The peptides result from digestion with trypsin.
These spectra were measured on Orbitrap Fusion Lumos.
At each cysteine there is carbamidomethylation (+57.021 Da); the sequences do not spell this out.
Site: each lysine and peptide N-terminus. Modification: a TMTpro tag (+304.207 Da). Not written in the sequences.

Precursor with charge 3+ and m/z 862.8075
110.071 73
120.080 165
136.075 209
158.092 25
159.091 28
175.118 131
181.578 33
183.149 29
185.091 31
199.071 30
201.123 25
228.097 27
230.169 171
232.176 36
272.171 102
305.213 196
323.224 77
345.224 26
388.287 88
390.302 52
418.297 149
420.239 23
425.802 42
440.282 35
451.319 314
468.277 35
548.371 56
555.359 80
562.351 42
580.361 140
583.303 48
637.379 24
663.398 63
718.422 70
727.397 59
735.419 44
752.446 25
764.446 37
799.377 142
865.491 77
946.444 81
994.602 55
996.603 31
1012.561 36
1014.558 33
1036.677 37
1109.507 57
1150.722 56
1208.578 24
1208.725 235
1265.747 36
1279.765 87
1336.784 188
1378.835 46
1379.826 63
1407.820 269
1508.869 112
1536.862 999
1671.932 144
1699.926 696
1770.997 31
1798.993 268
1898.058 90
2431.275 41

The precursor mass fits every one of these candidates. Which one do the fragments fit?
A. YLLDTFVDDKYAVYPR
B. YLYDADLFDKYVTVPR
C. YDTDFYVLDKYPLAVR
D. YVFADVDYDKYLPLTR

C, YDTDFYVLDKYPLAVR.

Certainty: firm
Peak labels: 175.118 = y1 | 345.224 = y3 | 555.359 = y5 | 718.422 = y6 | 1150.722 = y7 | 1265.747 = y8 | 1378.835 = y9 | 468.277 = b1 | 583.303 = b2 | 799.377 = b4 | 946.444 = b5 | 1109.507 = b6 | 1208.578 = b7 | 158.092 = y1-NH3 | 1770.997 = y12-NH3 | 440.282 = a1 | 120.080 = immonium F | 136.075 = immonium Y | 305.213 = cleaved tag